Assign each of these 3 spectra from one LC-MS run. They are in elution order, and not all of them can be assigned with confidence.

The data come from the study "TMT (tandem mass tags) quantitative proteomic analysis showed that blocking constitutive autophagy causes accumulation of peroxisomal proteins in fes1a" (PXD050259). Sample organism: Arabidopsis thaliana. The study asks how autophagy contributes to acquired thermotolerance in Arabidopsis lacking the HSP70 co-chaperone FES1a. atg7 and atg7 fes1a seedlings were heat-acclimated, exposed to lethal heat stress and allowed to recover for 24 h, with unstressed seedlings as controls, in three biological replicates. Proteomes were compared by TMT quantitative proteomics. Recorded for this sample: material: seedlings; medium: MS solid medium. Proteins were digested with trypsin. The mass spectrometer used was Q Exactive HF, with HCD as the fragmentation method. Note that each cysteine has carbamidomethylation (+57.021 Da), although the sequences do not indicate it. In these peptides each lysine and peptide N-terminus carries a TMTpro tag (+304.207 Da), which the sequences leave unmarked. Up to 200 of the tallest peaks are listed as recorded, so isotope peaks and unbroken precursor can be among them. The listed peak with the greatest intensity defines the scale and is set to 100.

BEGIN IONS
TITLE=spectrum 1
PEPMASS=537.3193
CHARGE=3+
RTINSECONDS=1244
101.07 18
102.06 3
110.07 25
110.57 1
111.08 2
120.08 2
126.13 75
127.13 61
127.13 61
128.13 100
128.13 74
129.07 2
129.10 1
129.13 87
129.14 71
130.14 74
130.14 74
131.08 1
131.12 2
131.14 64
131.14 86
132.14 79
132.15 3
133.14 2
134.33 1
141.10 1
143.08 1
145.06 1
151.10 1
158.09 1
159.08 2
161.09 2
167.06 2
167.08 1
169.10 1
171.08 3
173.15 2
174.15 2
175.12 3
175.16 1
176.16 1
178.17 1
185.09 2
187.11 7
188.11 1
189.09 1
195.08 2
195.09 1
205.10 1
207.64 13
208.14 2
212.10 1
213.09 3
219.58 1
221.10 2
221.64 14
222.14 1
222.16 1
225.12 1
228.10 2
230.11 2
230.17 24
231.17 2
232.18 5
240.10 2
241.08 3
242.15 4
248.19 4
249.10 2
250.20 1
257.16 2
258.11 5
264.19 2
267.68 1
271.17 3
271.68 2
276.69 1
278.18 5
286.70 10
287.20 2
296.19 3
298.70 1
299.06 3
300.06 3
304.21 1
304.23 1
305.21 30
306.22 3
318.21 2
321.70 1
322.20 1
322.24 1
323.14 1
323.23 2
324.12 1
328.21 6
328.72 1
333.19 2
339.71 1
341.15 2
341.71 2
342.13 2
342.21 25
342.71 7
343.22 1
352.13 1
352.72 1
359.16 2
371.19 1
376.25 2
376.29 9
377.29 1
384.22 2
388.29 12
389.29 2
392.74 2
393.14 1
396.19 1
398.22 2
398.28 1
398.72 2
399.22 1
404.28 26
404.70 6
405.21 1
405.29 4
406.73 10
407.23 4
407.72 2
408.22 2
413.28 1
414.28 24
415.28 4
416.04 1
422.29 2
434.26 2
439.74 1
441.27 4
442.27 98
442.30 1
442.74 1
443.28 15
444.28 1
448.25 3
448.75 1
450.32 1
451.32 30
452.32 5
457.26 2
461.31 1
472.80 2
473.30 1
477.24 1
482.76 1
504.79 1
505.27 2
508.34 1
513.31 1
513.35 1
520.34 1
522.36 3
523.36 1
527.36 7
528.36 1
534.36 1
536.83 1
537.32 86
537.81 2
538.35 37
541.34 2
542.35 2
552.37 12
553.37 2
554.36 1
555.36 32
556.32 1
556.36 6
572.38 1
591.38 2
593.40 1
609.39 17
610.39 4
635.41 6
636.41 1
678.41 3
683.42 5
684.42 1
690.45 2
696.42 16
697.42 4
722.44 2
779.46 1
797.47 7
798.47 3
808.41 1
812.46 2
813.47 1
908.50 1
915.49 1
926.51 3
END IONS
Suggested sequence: HIQETSGTK as its M+1 isotope, probable
Modifications: only the fixed ones
Calculated monoisotopic mass: 1607.9128 Da
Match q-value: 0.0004
Order not fixed by the main ion series: none
Matched peaks: 101.07 = Imm-Q | 102.06 = Imm-E | 110.07 = Imm-H | 111.08 = Imm-H 13C | 126.13 = reporter | 127.13 = reporter | 127.13 = reporter | 128.13 = reporter | 128.13 = reporter | 129.13 = reporter | 129.14 = reporter | 130.14 = reporter | 130.14 = reporter | 131.08 = GT-CO internal | 131.14 = reporter | 131.14 = reporter | 132.14 = reporter | 132.15 = reporter | 133.14 = reporter | 145.06 = SG internal | 159.08 = GT internal | 161.09 = TS-CO internal | 171.08 = TS-H2O internal | 189.09 = TS internal | 221.64 = b1(2+) | 222.14 = b1(2+) 13C | 230.11 = QE-CO internal | 240.10 = QE-H2O internal | 242.15 = IQ internal | 258.11 = QE internal | 267.68 = y2-H2O(2+) | 276.69 = y2(2+) | 278.18 = b2(2+) | 296.19 = y3-H2O(2+) | 305.21 = intact tag | 306.22 = intact tag 13C | 339.71 = y4-H2O(2+) | 341.15 = QET-H2O internal | 342.21 = b3(2+) | 342.71 = b3(2+) 13C | 343.22 = b3(2+) 13C2 | 359.16 = QET internal | 371.19 = IQE internal | 398.22 = b4-NH3(2+) | 398.72 = b4-NH3(2+) 13C | 406.73 = b4(2+) | 407.23 = b4(2+) 13C | 414.28 = a1 | 415.28 = a1 13C | 442.27 = b1 | 443.28 = b1 13C | 444.28 = b1 13C2 | 448.25 = b5-H2O(2+) | 448.75 = b5-H2O(2+) 13C | 451.32 = y1 | 452.32 = y1 13C | 457.26 = b5(2+) | 527.36 = a2 | 528.36 = a2 13C | 534.36 = y2-H2O | 552.37 = y2 | 553.37 = y2 13C | 555.36 = b2 | 556.36 = b2 13C | 591.38 = y3-H2O | 609.39 = y3 | 610.39 = y3 13C | 678.41 = y4-H2O | 683.42 = b3 | 684.42 = b3 13C | 696.42 = y4 | 697.42 = y4 13C | 779.46 = y5-H2O | 797.47 = y5 | 798.47 = y5 13C | 812.46 = b4 | 813.47 = b4 13C | 908.50 = y6-H2O | 926.51 = y6

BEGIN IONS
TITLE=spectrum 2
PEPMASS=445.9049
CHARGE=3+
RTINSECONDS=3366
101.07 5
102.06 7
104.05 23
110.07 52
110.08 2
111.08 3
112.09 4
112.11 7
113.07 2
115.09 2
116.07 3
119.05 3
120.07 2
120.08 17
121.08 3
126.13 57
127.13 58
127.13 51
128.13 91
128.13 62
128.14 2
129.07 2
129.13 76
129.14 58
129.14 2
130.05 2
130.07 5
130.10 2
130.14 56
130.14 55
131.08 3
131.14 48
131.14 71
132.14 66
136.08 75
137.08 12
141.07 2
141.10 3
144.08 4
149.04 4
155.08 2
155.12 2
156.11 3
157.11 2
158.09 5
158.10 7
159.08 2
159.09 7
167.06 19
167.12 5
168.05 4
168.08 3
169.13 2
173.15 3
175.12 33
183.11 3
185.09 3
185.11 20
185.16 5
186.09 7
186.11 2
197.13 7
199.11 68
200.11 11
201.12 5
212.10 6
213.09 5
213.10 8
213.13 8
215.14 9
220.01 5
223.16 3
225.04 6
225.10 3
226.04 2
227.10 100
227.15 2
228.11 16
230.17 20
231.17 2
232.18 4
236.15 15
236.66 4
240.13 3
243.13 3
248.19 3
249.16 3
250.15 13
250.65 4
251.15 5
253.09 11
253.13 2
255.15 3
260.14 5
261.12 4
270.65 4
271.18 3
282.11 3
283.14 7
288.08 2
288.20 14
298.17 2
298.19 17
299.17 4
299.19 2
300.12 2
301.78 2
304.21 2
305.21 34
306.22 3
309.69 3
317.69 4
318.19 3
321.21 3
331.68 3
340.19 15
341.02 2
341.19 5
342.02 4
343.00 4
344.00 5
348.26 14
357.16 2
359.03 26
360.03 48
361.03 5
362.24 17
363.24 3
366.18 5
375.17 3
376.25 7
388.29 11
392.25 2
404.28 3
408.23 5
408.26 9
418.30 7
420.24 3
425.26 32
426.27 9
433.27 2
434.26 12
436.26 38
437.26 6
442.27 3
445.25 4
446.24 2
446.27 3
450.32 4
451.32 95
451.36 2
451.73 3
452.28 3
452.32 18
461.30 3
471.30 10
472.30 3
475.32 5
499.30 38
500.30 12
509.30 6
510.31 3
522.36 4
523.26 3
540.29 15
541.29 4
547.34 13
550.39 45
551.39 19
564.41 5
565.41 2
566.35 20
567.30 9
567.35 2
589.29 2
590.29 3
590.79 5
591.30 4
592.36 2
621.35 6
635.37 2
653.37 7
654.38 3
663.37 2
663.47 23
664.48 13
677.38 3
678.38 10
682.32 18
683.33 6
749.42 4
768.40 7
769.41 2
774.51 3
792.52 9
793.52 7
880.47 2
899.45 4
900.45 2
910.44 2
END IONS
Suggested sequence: MMDLDHLR as its M+1 isotope, secure
Modifications: only the fixed ones
Calculated monoisotopic mass: 1333.6807 Da
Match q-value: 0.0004
Order not fixed by the main ion series: none
Matched peaks: 104.05 = Imm-M | 110.07 = Imm-H | 111.08 = Imm-H 13C | 112.09 = Imm-R-NH3 | 126.13 = reporter | 127.13 = reporter | 127.13 = reporter | 128.13 = reporter | 128.13 = reporter | 128.14 = reporter | 129.13 = reporter | 129.14 = reporter | 129.14 = reporter | 130.14 = reporter | 130.14 = reporter | 131.14 = reporter | 131.14 = reporter | 132.14 = reporter | 157.11 = y1-H2O | 158.09 = y1-NH3 | 175.12 = y1 | 213.13 = y3(2+) | 270.65 = y4(2+) | 271.18 = y2-NH3 | 288.20 = y2 | 305.21 = intact tag | 306.22 = intact tag 13C | 366.18 = LDH internal | 408.23 = y3-NH3 | 408.26 = a1 | 425.26 = y3 | 426.27 = y3 13C | 436.26 = b1 | 437.26 = b1 13C | 523.26 = y4-NH3 | 540.29 = y4 | 541.29 = y4 13C | 567.30 = b2 | 635.37 = y5-H2O | 653.37 = y5 | 654.38 = y5 13C | 682.32 = b3 | 683.33 = b3 13C | 768.40 = y6 | 769.41 = y6 13C | 910.44 = b5

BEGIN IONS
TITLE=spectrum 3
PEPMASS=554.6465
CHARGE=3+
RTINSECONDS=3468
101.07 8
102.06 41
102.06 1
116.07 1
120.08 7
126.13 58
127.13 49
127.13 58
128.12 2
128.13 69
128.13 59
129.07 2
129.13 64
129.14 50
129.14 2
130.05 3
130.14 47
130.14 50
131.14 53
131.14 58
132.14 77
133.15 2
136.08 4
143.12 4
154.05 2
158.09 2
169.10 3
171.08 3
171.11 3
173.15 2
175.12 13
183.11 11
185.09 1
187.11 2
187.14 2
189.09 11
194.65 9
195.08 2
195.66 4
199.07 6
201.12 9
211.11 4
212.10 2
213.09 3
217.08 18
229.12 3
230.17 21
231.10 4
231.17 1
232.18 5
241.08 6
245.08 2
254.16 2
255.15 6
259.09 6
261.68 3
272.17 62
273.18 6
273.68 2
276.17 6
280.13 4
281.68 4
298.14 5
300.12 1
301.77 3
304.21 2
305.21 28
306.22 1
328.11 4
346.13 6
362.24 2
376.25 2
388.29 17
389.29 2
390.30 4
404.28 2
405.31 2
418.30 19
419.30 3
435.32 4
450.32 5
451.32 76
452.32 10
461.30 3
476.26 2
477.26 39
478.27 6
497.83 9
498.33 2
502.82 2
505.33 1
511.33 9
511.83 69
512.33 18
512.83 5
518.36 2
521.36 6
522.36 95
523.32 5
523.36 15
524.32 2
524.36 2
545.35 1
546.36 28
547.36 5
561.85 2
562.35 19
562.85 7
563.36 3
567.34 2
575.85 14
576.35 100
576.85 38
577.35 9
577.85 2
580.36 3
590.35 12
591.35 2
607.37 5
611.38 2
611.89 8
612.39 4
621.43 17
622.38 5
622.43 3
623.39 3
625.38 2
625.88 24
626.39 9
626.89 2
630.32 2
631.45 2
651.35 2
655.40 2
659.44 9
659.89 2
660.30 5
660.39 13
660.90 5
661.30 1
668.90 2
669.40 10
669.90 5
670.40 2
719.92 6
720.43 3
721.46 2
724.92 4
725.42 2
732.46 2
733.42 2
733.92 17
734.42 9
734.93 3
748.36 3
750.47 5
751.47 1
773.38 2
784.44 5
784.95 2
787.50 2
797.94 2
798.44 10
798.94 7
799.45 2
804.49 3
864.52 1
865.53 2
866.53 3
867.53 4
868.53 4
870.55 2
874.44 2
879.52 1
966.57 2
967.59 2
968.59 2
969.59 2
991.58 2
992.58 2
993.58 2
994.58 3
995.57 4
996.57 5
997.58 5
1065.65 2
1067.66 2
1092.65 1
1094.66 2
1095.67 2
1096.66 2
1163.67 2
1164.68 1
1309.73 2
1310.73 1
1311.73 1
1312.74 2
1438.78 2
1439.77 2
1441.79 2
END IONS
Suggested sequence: IQIQTLGDTDPR as its M+1 isotope, uncertain
Matched peaks: 101.07 = Imm-Q | 126.13 = reporter | 127.13 = reporter | 127.13 = reporter | 128.12 = reporter | 128.13 = reporter | 128.13 = reporter | 129.13 = reporter | 129.14 = reporter | 129.14 = reporter | 130.14 = reporter | 130.14 = reporter | 131.14 = reporter | 131.14 = reporter | 132.14 = reporter | 133.15 = reporter | 158.09 = y1-NH3 | 175.12 = y1 | 254.16 = y2-H2O | 255.15 = y2-NH3 | 272.17 = y2 | 273.18 = y2 13C | 305.21 = intact tag | 306.22 = intact tag 13C | 390.30 = a1 | 418.30 = b1 | 419.30 = b1 13C | 518.36 = a2 | 546.36 = b2 | 547.36 = b2 13C | 631.45 = a3 | 659.44 = b3 | 660.30 = y6 | 661.30 = y6 13C | 773.38 = y7 | 787.50 = b4